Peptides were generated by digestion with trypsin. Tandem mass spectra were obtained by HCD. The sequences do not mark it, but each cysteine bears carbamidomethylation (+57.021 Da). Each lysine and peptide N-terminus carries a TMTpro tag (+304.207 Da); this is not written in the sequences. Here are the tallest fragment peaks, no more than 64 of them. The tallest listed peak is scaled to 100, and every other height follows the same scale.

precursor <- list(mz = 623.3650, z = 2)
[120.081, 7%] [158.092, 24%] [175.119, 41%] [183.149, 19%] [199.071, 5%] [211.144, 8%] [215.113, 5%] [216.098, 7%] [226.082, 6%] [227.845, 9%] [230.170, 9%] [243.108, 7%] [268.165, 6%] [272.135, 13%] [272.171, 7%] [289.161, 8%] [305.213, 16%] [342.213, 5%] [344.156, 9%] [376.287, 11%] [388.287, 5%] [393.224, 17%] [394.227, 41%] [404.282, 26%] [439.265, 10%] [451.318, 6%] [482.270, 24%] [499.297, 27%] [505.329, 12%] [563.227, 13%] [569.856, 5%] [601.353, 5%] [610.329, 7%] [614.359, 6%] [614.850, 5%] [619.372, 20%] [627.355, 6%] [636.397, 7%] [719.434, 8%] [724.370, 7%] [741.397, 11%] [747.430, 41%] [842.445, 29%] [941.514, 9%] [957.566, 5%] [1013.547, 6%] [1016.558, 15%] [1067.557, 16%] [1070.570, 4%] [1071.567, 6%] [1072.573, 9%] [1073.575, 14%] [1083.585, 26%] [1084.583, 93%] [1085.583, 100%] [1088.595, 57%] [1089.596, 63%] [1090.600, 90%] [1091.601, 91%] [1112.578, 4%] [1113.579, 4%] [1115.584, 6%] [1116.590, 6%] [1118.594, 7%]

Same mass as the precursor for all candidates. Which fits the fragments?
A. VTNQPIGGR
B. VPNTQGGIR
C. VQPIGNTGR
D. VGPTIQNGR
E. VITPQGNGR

VTNQPIGGR, choice A.

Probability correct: 0.99
Peak annotations:
| m/z | ion |
|---|---|
| 747.430 | b4 |
| 175.119 | y1 |
| 842.445 | y8 |
| 499.297 | y5 |
| 404.282 | b1 |
| 158.092 | y1-17 |
| 482.270 | y5-17 |
| 619.372 | b3 |
| 305.213 | intact tag |
| 272.135 | y3-17 |
| 505.329 | b2 |
| 376.287 | a1 |
| 741.397 | y7 |
| 344.156 | TNQ internal |
| 289.161 | y3 |
| 719.434 | a4 |
| 724.370 | y7-17 |
| 610.329 | y6-17 |
| 268.165 | PIG internal |
| 627.355 | y6 |
| 614.359 | parent-18^2+ |
| 614.850 | parent-17^2+ |
| 215.113 | y2-17 |
| 957.566 | b6 |